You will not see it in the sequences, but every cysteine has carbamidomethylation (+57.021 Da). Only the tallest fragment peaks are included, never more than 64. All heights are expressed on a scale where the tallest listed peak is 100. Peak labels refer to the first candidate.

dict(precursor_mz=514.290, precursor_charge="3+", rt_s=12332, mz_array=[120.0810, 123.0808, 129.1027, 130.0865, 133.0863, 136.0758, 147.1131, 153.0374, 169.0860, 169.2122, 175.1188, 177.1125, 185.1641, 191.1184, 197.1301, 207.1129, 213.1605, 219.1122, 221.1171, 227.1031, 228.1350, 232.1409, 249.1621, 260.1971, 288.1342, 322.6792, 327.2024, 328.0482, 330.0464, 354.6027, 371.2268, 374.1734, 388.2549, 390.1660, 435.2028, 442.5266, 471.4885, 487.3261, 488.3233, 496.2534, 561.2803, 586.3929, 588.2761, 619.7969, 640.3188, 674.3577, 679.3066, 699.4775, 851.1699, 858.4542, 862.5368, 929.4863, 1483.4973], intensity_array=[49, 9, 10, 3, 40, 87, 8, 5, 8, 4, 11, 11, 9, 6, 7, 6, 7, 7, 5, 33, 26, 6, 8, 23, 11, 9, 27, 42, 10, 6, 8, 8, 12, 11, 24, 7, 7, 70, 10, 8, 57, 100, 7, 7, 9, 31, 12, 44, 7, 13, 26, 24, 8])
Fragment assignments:
147.1131 → y1 +K
260.1971 → y2 +I
388.2549 → y3 +Q
487.3261 → y4 +V
586.3929 → y5 +V
699.4775 → y6 +L
862.5368 → y7 +Y
219.1122 → b2 +FA
679.3066 → b6
129.1027 → y1-H2O
130.0865 → y1-NH3
371.2268 → y3-NH3
288.1342 → b3-H2O
435.2028 → b4-H2O
191.1184 → a2
185.1641 → int. LV-CO
213.1605 → int. LV
227.1031 → int. PE
228.1350 → int. VQ
327.2024 → int. VVQ
374.1734 → int. FPE
390.1660 → int. PEY
120.0810 → F immonium
136.0758 → Y immonium
Best match: FASFPEYLVVQIK
Conf.: fairly confident, 90%
Modifications: none
Formula: C76H113N15O19
Backbone bonds with an ion: 8 of 12
Taxon: Homo sapiens
Measured neutral mass: 1539.848 Da
Order taken from the database: F1-A2, S3-E6

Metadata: Origin (species): Homo sapiens. Proteins were cut into peptides with trypsin. The method of fragmentation was HCD.